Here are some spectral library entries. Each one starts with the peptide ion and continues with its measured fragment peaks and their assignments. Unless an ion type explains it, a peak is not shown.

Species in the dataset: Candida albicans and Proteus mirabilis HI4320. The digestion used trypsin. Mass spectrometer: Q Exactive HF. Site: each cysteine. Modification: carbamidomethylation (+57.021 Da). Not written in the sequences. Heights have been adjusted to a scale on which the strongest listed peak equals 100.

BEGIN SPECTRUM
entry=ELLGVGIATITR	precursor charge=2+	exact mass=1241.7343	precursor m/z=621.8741
peak_mz,Relative intensity %,label
171.112,16.4,internal-LG
175.119,65.0,y1
215.139,100.0,a2
225.123,12.2,b2-H2O
243.134,41.8,b2
259.140,15.6,y2-NH3
338.206,22.4,b3-H2O
395.230,13.9,b4-H2O
490.299,9.9,y4
561.339,30.0,y5
674.417,10.5,y6
731.442,99.8,y7
830.510,15.2,y8
887.529,70.1,y9
1000.622,25.9,y10
END SPECTRUM
Estimated probability: 0.99

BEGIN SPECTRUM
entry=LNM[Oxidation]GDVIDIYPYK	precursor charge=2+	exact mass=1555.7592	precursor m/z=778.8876
peak_mz,Relative intensity %,label
129.102,16.9,y1-H2O
130.086,15.1,y1-NH3
136.076,48.4,imm Y
147.113,29.8,y1
228.135,22.7,b2
233.130,29.2,internal-YP-CO
261.125,29.6,internal-YP
310.175,25.7,y2
311.173,8.8,b3-CH4SO
407.227,100.0,y3
570.294,36.2,y4
798.397,17.3,y6
911.486,12.7,y7
END SPECTRUM
Estimated probability: 0.99

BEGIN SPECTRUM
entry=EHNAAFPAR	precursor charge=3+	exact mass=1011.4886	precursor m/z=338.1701
peak_mz,Relative intensity %,label
120.081,100.0,imm F
141.103,7.1,internal-PA-CO
158.093,8.1,y1-NH3
169.098,5.6,internal-PA
172.109,2.2,y3²⁺
175.119,47.9,y1
229.129,6.9,y2-NH3
246.157,16.2,y2
249.098,17.5,b2-H2O
252.109,3.4,internal-HN
267.109,26.3,b2
323.148,2.8,internal-HNA
325.199,4.4,y3-H2O
326.182,9.3,y3-NH3
343.209,61.4,y3
363.141,18.1,b3-H2O
381.152,23.0,b3
424.195,2.3,a4
434.179,13.2,b4-H2O
452.189,17.8,b4
490.278,12.1,y4
495.233,3.1,a5
506.203,1.8,b5-NH3
523.227,7.1,b5
END SPECTRUM
Estimated probability: 0.99